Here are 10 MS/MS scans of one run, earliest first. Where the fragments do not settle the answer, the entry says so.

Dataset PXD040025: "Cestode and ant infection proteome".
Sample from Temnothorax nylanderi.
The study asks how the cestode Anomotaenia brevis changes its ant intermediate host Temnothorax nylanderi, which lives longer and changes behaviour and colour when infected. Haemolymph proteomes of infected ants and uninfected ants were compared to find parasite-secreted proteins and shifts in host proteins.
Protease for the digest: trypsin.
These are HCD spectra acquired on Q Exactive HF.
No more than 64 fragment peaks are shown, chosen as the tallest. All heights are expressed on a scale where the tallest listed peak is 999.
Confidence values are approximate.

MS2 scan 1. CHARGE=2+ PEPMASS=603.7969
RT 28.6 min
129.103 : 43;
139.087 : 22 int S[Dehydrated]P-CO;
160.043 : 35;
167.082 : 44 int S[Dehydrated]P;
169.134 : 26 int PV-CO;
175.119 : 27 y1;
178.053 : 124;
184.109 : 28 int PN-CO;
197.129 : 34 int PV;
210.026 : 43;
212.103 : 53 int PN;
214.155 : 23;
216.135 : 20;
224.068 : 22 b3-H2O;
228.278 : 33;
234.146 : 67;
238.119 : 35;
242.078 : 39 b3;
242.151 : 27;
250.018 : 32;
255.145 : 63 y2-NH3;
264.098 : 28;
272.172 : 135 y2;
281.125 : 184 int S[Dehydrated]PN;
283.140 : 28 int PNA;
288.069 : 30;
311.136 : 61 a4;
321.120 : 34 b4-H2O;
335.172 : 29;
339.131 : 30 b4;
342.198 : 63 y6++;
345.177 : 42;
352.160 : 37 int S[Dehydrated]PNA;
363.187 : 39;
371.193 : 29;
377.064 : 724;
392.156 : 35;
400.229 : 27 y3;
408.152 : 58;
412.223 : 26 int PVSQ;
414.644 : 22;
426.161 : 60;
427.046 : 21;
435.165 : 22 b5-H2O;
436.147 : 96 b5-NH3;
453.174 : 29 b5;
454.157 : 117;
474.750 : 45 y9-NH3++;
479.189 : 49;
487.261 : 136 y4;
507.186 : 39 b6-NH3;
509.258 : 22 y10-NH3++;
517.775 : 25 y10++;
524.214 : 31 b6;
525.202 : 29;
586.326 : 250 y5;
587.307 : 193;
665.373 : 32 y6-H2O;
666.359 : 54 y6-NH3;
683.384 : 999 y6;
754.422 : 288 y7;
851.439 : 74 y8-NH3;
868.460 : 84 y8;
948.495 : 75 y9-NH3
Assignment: GDS[Dehydrated]PNAPVSQPR
Match probability: 0.75
Could also be: GD[Dehydrated]SPNAPVSQPR (prob. 0.10)
The doubt is over which residue is modified.

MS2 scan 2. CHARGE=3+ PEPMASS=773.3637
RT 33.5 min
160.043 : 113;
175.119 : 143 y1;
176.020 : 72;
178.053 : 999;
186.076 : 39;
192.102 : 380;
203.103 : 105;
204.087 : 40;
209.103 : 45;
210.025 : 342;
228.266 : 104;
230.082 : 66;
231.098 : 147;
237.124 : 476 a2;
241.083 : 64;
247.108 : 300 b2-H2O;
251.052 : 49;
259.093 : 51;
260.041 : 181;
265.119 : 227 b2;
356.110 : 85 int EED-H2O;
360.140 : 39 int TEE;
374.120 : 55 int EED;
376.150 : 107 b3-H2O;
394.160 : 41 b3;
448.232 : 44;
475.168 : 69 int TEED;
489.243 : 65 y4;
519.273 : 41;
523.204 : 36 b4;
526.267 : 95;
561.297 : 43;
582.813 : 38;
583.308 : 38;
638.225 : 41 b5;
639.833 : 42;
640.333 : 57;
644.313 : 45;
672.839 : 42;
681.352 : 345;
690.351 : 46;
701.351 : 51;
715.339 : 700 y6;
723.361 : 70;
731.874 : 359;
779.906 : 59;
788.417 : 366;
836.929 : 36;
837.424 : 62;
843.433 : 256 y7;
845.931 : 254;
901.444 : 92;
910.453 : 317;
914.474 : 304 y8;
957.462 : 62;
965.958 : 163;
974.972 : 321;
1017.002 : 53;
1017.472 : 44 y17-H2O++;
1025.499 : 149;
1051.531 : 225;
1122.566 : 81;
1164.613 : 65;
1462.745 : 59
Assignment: YTEEDIM[Oxidation]NNLYAKPENAER at M+2
Match probability: 0.80

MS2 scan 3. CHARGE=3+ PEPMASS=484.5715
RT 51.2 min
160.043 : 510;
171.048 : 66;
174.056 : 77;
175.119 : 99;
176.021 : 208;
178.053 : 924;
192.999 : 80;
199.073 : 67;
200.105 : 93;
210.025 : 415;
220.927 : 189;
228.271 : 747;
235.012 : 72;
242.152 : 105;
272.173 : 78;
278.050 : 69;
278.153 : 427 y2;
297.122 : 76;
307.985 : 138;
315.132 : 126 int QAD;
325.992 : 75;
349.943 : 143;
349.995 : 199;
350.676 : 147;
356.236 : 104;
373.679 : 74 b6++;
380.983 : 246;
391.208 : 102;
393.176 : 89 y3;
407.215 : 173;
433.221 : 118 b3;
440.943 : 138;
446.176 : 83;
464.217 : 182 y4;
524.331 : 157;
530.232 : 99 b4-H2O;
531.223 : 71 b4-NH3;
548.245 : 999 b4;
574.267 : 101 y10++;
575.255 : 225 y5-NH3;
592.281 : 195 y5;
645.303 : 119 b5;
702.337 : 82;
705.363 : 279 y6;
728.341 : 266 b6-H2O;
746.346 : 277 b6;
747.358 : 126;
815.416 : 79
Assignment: RFEDPTIQADMK at M+1
Match probability: 0.99
Monoisotopic mass: 1449.6922 Da

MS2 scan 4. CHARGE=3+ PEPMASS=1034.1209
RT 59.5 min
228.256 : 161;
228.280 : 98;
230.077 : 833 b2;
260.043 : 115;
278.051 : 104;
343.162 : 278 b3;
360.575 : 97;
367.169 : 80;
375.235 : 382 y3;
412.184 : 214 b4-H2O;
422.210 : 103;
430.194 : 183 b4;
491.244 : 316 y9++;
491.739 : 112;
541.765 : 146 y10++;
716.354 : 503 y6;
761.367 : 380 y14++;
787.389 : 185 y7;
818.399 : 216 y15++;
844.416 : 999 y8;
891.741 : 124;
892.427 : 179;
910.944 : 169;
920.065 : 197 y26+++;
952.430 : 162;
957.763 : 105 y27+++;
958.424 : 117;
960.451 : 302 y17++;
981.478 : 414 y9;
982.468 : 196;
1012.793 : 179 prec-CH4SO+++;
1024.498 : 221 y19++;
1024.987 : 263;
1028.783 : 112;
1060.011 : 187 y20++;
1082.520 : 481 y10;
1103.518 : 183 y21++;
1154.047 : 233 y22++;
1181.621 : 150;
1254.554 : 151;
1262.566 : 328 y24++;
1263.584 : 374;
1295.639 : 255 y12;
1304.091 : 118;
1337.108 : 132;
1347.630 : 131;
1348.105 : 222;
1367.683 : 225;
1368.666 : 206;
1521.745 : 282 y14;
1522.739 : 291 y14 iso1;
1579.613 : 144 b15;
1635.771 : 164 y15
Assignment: [Carbamidomethyl]-GDLSM[Oxidation]GC[Carbamidomethyl]TSAGAHFNPENVTHGAPEDTVR
Match probability: 0.70

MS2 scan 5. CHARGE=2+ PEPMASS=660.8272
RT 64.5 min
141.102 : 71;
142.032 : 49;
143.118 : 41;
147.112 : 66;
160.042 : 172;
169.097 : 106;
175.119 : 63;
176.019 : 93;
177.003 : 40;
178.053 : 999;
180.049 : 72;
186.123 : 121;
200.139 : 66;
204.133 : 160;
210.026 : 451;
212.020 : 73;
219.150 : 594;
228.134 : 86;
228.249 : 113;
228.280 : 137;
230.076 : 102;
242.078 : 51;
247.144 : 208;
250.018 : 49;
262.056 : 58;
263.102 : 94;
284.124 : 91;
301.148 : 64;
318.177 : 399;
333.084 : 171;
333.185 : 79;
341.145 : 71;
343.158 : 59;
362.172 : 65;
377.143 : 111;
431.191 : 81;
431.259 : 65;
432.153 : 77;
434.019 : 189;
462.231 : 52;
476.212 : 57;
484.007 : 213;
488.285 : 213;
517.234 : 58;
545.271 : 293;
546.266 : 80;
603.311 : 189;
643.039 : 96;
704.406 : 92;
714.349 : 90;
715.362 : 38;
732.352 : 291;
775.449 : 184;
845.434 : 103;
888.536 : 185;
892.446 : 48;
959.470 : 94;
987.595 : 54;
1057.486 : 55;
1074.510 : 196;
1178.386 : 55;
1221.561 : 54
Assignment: none found

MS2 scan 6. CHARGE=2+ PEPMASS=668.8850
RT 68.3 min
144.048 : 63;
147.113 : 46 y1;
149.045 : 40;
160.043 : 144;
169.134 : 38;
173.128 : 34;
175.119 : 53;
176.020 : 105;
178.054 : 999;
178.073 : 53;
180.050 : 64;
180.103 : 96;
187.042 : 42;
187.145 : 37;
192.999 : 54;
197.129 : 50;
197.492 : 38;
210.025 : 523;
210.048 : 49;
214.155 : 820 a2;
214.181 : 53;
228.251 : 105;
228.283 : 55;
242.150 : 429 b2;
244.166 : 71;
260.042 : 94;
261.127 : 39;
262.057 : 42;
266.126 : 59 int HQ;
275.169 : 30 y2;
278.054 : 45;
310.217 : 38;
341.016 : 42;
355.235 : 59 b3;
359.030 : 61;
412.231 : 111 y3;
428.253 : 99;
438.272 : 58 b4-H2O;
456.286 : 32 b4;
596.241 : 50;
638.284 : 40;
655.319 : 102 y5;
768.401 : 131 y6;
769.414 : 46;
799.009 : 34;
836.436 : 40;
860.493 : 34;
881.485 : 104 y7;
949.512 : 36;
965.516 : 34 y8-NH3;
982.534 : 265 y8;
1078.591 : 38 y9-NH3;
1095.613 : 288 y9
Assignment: [Carbamidomethyl]-ALLTLINEHQK
Match probability: 0.60

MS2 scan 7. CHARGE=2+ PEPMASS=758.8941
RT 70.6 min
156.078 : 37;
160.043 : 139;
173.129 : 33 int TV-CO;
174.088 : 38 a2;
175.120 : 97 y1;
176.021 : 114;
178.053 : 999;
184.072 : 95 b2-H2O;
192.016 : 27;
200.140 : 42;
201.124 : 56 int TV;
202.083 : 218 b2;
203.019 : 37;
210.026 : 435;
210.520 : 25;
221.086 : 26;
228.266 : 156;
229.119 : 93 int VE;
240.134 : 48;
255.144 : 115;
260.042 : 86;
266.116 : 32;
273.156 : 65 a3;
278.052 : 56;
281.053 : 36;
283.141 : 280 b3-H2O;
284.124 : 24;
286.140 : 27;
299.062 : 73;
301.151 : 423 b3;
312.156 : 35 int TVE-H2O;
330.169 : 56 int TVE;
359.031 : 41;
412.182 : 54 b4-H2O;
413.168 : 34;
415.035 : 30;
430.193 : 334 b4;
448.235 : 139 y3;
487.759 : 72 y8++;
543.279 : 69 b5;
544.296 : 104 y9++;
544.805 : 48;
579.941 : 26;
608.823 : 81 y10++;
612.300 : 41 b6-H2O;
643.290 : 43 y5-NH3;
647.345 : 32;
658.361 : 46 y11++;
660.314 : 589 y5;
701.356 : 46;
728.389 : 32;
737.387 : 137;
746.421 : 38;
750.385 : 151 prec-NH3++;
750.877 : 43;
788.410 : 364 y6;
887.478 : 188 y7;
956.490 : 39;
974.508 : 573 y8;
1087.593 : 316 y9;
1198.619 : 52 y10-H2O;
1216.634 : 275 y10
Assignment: [Carbamyl]-GTVELSVKPDC[Carbamidomethyl]IR
Match probability: 0.55

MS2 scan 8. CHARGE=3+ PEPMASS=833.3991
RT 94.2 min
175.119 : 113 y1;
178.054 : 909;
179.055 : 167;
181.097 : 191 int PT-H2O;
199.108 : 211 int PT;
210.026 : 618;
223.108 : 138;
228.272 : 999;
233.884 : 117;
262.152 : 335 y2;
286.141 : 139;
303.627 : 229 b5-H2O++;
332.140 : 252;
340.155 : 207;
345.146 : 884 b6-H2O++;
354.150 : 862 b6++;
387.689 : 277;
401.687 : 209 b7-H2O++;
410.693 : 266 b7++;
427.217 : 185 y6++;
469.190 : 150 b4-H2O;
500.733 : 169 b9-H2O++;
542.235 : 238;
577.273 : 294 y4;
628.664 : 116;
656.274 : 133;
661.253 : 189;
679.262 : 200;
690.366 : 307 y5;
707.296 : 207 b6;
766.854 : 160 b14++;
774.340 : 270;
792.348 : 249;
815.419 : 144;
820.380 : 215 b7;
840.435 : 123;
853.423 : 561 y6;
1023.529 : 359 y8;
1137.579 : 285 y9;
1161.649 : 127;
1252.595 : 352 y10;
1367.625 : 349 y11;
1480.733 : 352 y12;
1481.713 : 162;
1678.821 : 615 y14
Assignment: M[Oxidation]NPQHT[Dehydrated]IPTLDDNGLYLWESR
Match probability: 0.60

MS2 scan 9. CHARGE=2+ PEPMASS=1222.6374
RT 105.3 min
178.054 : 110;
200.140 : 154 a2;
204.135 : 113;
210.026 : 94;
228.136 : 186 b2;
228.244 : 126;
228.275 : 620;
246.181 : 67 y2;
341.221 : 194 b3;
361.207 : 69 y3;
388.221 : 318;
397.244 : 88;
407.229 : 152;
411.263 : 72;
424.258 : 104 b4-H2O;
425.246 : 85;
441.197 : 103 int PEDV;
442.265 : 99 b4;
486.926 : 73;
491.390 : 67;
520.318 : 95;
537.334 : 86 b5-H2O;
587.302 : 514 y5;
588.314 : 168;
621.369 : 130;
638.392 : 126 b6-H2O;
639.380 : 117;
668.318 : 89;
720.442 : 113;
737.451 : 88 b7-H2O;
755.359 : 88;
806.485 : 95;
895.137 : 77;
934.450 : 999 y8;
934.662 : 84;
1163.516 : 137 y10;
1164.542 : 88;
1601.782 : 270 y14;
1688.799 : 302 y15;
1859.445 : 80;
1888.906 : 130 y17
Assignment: QVLTLTVSPDLLNDPSYPEDVK at M+1
Match probability: 0.99
Monoisotopic mass: 2442.2530 Da

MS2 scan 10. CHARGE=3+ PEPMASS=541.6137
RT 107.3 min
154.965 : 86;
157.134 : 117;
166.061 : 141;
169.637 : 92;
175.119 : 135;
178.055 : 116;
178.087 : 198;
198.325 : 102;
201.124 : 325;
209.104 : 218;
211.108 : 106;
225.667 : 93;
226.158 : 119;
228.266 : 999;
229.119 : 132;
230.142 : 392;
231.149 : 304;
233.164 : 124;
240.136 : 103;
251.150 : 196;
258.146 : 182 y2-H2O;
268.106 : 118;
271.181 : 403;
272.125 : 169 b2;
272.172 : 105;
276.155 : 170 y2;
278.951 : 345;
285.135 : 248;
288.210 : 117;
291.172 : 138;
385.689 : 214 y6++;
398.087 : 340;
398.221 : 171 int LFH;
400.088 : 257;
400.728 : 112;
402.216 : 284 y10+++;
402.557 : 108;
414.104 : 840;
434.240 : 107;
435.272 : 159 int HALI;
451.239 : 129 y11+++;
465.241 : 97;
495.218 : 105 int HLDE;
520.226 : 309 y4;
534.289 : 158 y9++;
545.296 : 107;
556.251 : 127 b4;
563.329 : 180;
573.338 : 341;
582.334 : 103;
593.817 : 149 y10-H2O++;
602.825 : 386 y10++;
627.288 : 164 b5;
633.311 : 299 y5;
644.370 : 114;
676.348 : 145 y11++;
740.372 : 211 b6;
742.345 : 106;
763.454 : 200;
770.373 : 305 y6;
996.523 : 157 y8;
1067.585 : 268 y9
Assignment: [Carbamyl]-DLFHALIHLDEEK
Match probability: 0.85
Monoisotopic mass: 1621.8100 Da